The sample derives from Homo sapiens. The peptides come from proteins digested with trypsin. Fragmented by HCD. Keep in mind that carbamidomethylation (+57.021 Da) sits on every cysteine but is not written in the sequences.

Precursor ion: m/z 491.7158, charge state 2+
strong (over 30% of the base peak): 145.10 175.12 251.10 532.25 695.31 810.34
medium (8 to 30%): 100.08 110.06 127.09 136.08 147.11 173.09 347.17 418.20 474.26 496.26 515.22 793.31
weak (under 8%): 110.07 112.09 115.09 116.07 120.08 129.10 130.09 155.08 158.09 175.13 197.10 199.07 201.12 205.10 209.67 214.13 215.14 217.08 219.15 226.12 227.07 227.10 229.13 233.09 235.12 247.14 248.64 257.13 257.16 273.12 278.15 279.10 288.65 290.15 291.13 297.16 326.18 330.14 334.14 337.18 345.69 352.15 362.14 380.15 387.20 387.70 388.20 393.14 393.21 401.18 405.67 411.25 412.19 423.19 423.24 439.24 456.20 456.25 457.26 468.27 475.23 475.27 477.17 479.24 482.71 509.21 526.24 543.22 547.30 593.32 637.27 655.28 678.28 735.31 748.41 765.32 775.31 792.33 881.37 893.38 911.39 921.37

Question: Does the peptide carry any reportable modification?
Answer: Yes. Present: deamidation on N3.

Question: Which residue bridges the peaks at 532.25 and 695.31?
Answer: Observed difference: 163.06. Matching residue: tyrosine (Y). Residue mass: 163.06.

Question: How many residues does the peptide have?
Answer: Residues: 9.

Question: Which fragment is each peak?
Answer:
y7: 810.34
y5: 532.25
y6: 695.31
a2: 145.10
y1: 175.12
int N(deam)Y-CO: 251.10
y4: 418.20
y3: 347.17
b2: 173.09
imm. Y: 136.08
y5-NH3: 515.22
y7-NH3: 793.31
y8^2: 456.20
b2-H2O: 155.08
int TN(deam): 217.08
y1-NH3: 158.09
int N(deam)Y: 279.10
int N(deam)YN: 393.14
y8: 911.39
y7-H2O: 792.33
int TN(deam)Y-H2O: 362.14
imm. R-NH3: 112.09
int TN(deam)-H2O: 199.07
y3-NH3: 330.14
y2-NH3: 273.12
y8-H2O: 893.38
y7^2: 405.67
y2: 290.15
precursor-H2O^2: 482.71
int TN(deam)Y: 380.15
y6-NH3: 678.28
y4-NH3: 401.18

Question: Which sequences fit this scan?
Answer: ATN(deam)YNAGDR (prob. 0.99)

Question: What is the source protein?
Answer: Lysozyme C (LYZ, P61626), residues 60 to 68.

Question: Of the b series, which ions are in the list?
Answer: b2.